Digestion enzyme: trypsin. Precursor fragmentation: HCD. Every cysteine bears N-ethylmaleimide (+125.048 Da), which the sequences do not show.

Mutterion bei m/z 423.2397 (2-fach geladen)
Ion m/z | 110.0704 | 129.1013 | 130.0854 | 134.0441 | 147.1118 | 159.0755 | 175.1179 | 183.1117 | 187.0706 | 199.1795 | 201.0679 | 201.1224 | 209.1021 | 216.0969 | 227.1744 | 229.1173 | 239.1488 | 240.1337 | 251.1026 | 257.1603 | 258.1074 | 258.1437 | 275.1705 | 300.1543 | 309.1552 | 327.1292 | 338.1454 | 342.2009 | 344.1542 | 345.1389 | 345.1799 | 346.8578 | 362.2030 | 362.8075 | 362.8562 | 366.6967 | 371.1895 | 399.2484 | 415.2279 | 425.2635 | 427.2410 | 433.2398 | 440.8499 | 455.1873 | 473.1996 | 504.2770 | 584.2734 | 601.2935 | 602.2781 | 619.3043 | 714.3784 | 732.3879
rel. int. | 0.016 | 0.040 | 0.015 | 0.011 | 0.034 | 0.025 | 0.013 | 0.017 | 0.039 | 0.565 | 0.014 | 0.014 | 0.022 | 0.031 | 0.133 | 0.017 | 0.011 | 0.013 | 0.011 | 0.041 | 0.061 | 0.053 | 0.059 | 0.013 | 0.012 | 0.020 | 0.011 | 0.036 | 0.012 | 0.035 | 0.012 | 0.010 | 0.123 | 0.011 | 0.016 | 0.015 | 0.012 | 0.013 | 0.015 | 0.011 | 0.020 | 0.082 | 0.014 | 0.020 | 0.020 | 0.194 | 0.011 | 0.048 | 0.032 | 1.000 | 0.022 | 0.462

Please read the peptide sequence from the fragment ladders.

The precursor m/z of 423.2397 at charge 2+ translates to a neutral mass of 844.465 Da.

y ions read from the C-terminal end; the starting point is water plus a proton (19.018):
y1 147.1118: +128.0940 = K
y2 275.1705: +128.0587 = Q
y3 362.2030: +87.0325 = S
y4 433.2398: +71.0368 = A
y5 504.2770: +71.0372 = A
y6 619.3043: +115.0273 = D
y7 732.3879: +113.0836 = L/I
Gap from the last y ion to MH+: 113.08 = L/I

The b-ion series, read from the N-terminus, with a start of 1.007 (one proton):
b2 227.1744: +226.1671 = a mass that would fit L/I + L/I
b3 342.2009: +115.0265 = D

It matches ILDAASQK, which is 844.465 Da by calculation. Note that the steps do not separate L from I.

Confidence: 99%
Interpreted peaks: y1 147.11, y2 275.17, y3 362.20, y4 433.24, y5 504.28, y6 619.30, y7 732.39, y7²⁺ 366.70, b2 227.17, b3 342.20, y1-H2O 129.10, y1-NH3 130.09, y2-H2O 257.16, y2-NH3 258.14, y3-NH3 345.18, y4-H2O 415.23, y6-H2O 601.29, y6-NH3 602.28, y7-H2O 714.38, a2 199.18, int. AS 159.08, int. DA 187.07, int. LD-CO 201.12, int. SQ 216.10, int. LD 229.12, int. DAA 258.11, int. LDA 300.15, int. DAAS 345.14, int. LDAA 371.19